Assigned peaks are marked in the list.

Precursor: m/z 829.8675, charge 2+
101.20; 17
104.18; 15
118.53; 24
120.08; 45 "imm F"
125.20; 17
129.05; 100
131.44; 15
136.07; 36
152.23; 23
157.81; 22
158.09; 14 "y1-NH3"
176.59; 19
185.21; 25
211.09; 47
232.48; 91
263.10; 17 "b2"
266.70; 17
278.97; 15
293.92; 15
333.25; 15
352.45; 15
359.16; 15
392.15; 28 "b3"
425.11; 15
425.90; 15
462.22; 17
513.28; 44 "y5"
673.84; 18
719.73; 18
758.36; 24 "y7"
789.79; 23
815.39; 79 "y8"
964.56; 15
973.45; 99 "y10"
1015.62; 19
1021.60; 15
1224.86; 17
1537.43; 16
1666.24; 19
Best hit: FDEFFSAGC(pam)APGSPR
Match probability: 0.40
Neutral mass: 1657.720 Da

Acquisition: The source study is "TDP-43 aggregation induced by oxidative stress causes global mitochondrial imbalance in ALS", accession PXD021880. Material from Mus musculus was analysed. Protease used: trypsin. Spectra from Q Exactive HF. Multiply charged fragments may be listed at their singly charged m/z, since the data were charge-deconvoluted.